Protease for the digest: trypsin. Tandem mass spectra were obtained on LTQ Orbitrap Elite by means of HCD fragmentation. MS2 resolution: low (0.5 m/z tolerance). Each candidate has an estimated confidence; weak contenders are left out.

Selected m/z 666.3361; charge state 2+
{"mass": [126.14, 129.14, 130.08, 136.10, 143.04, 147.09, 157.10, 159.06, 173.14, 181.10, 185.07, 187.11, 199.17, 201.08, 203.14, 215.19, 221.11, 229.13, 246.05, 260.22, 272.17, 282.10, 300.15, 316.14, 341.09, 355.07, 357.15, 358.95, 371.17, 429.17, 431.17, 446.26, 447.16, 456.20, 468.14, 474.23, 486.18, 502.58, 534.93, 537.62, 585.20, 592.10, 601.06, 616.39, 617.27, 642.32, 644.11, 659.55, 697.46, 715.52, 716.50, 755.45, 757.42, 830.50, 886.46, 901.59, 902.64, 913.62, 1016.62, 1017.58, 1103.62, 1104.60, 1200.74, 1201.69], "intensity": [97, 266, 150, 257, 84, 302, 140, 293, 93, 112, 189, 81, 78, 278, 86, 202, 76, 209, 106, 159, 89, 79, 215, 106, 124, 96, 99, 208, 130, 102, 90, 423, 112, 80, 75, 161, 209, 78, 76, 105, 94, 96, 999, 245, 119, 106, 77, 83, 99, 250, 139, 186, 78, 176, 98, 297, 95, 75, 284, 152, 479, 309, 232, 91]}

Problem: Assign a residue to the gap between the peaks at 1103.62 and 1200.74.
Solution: The interval measures 97.12 and matches proline (P), residue mass 97.05.

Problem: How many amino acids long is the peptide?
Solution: 12 residues in total.

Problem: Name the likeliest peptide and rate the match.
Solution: MPSDADVGIWLK
How sure: very high, 99%

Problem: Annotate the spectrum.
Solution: y1 at 147.09; y2 at 260.22; y3 at 446.26; y5 at 616.39; y6 at 715.52; y7 at 830.50; y8 at 901.59; y9 at 1016.62; y10 at 1103.62; y11 at 1200.74; y11++ at 601.06; b2 at 229.13; b3 at 316.14; b4 at 431.17; b9 at 886.46; y1-H2O at 129.14; a2 at 201.08; a5 at 474.23; imm W at 159.06; y3 M+1 at 447.16; y6 M+1 at 716.50; y8 M+1 at 902.64; y9 M+1 at 1017.58; y10 M+1 at 1104.60; y11 M+1 at 1201.69

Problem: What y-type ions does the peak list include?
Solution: y1, y2, y3, y5, y6, y7, y8, y9, y10 and y11.